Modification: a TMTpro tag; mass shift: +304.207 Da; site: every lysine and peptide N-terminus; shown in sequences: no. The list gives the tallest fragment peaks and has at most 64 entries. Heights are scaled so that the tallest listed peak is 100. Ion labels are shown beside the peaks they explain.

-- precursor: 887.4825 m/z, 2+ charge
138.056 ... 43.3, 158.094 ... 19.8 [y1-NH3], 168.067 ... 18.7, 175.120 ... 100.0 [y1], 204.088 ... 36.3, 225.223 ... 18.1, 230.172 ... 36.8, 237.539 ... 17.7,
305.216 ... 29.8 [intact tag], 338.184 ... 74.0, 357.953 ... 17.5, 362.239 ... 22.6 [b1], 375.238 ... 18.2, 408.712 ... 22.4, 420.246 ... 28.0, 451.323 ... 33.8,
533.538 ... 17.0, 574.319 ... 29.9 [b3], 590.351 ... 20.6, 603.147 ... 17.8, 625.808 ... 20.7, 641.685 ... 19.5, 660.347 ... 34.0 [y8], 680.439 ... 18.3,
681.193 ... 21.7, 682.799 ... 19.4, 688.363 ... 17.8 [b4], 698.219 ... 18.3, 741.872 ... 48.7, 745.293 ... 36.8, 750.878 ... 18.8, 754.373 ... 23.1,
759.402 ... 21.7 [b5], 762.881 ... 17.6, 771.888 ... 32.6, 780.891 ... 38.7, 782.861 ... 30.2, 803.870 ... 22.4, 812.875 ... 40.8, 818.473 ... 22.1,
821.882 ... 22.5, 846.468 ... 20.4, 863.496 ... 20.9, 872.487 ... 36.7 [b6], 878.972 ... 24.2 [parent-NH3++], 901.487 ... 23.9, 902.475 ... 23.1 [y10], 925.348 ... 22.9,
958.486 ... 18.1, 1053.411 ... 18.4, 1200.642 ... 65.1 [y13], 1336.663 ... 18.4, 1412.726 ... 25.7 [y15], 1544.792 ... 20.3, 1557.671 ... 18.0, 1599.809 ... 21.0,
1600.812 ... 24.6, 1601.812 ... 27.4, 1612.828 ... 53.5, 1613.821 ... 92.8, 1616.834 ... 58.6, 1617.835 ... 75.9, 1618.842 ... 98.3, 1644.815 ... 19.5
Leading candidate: GPDNALLEATGGAAGR [0.90]
Modifications: only the fixed ones; Calculated mass: 1772.9342 Da; Explained intensity: 23%; Bond coverage: 7 of 15; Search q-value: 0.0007

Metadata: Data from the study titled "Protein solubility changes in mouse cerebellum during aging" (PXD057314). The sample was sourced from Mus musculus. Sample conditions: run type: fraction series; material: cerebellum; fraction: 54. The enzyme used for digestion was trypsin. MS instrument: Orbitrap Exploris 480 | fragmentation: HCD.